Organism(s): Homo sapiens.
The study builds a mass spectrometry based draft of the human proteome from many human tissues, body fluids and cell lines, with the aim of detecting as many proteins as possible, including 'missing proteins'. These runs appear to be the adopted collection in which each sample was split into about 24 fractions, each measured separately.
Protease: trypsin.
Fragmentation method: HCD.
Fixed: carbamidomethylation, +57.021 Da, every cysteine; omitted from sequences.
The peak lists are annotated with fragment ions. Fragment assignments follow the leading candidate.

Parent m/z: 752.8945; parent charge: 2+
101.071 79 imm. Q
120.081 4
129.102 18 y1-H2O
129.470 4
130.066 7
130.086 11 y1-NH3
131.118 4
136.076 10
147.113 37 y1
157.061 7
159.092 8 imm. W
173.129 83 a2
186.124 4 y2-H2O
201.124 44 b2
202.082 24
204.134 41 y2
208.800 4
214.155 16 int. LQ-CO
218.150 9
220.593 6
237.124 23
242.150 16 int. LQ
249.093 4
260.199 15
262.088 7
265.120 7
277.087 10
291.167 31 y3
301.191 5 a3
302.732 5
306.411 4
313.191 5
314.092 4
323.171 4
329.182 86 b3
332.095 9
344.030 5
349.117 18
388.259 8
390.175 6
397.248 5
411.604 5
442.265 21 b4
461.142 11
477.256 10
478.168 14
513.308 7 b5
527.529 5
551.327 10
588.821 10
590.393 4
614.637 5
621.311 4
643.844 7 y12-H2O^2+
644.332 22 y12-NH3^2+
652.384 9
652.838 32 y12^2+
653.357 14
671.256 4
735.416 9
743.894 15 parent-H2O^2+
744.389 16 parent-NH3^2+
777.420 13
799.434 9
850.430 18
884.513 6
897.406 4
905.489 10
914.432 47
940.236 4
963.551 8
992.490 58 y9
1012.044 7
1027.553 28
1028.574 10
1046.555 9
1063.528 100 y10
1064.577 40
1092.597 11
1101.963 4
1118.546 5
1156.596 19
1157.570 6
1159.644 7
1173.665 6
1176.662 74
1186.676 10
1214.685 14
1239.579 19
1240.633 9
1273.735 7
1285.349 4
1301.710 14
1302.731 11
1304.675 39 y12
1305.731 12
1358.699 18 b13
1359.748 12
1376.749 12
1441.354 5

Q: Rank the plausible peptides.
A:
- SLQLASQRGSWSGK	99%

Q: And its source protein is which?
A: Superkiller complex protein 3 (SKIC3, Q6PGP7), residues 1426 to 1439.

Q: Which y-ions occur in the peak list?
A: y1, y2, y3, y9, y10 and y12.

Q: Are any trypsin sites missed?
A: The chain stayed uncut after R8, which makes 1.

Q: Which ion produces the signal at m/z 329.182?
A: The ion observed at m/z 329.182 is b3. It represents the first 3 residues (SLQ), charge 1+.